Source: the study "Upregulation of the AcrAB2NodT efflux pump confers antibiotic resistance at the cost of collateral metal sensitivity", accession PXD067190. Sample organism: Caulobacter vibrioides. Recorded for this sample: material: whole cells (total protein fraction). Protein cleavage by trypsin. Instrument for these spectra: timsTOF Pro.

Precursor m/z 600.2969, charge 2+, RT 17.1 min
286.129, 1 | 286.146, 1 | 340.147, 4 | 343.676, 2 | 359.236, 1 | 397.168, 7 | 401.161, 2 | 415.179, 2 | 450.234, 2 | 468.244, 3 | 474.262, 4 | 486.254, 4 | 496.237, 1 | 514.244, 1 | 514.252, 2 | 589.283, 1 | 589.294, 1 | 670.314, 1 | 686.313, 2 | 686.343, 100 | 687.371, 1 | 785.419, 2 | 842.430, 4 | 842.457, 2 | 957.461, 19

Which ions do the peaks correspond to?
686.343 -> y6+, 957.461 -> y9+, 397.168 -> b4-H2O+, 340.147 -> b3-H2O+, 842.430 -> y8+, 474.262 -> y4+, 486.254 -> a5+, 343.676 -> y6++, 785.419 -> y7+, 415.179 -> b4+, 514.252 -> b5+, 496.237 -> b5-H2O+, 589.294 -> y5+, 359.236 -> y3+, 286.146 -> y5-H2O++

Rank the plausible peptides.
EIDGVPDDIAR [firm]

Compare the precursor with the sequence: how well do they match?
Compared with the calculated m/z (600.2988), the error amounts to -3.1 ppm.

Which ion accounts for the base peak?
The peak at m/z 686.343 is y6+: the last 6 residues (PDDIAR), charge 1+.